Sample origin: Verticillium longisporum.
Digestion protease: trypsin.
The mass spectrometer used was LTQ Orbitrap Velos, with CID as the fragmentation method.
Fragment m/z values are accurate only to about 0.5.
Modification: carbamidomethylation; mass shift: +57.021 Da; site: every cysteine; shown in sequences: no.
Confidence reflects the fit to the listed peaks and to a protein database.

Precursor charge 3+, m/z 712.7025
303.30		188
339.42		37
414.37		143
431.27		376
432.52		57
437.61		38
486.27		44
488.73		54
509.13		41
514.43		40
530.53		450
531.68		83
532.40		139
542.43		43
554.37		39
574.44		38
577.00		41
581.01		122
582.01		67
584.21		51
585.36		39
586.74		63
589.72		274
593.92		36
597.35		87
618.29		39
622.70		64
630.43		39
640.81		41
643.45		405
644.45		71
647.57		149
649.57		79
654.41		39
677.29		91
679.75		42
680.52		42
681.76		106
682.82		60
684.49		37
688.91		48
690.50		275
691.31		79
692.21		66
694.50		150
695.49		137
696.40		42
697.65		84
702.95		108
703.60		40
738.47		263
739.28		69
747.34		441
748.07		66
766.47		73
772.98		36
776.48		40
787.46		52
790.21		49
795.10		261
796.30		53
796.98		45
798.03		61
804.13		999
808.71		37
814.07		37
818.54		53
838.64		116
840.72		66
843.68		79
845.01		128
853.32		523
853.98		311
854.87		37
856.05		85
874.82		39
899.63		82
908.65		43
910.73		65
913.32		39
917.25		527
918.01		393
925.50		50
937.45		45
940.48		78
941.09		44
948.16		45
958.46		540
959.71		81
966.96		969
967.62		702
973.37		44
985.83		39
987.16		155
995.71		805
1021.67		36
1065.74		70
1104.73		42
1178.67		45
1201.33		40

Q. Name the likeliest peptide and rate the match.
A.
* GGDVDHQVDAALDSLLVQVGK - 0.99

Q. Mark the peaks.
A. 303.30 (y3 +VGK), 431.27 (y4 +Q), 530.53 (y5 +V), 643.45 (y6 +L), 843.68 (y8 +SL), 958.46 (y9 +D), 1178.67 (b12), 589.72 (b12^2), 647.57 (b13^2 +D), 747.34 (b15^2 +SL), 804.13 (b16^2 +L), 853.32 (b17^2 +V), 917.25 (b18^2 +Q), 966.96 (b19^2 +V), 995.71 (b20^2 +G), 414.37 (y4-NH3), 681.76 (b14-H2O^2), 795.10 (b16-H2O^2), 581.01 (b12-H2O^2 or b6), 738.47 (y7-H2O or b15-H2O^2), 531.68 (y5 isotope), 644.45 (y6 isotope)